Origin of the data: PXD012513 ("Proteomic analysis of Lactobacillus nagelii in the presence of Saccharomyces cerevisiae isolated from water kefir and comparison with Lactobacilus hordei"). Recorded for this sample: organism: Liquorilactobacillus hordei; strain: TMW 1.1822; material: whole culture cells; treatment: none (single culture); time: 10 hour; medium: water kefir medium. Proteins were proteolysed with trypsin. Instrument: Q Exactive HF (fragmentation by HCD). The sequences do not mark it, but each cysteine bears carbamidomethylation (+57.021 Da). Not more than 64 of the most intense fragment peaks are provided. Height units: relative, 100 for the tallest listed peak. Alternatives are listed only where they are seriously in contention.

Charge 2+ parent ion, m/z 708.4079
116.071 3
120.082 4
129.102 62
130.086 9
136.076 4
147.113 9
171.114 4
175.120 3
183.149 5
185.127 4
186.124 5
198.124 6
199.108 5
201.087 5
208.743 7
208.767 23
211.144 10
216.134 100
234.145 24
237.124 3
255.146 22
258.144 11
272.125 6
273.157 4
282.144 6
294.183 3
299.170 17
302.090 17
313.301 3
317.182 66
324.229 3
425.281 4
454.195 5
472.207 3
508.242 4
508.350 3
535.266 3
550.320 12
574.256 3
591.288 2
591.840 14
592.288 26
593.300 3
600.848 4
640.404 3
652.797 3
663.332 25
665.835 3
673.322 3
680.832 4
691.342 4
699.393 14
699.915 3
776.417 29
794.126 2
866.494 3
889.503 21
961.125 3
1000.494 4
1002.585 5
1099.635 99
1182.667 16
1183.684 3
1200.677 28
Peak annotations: 129.102 = y1-H2O; 130.086 = y1-NH3; 147.113 = y1; 183.149 = int PI-CO; 185.127 = int LA; 198.124 = b2-H2O; 199.108 = b2-NH3; 211.144 = int PI; 216.134 = b2; 234.145 = y2; 299.170 = b3-H2O; 317.182 = b3; 324.229 = int PII; 508.350 = int PIILA; 535.266 = y5; 550.320 = y11(2+); 591.840 = b12(2+); 592.288 = y6; 600.848 = y12(2+); 640.404 = b6; 663.332 = y7; 699.393 = precursor-H2O(2+); 776.417 = y8; 889.503 = y9; 1002.585 = y10; 1099.635 = y11; 1182.667 = b12; 1200.677 = y12
Top candidate: SKTPIILAGSVDSK, confident, 99%
Modifications: none
Calculated monoisotopic mass: 1414.8031 Da
Error: -1.3 ppm
Cleavages seen: 10 of 13
Protein match: Catabolite control protein A (BSQ49_08320, A0A3Q8CM99)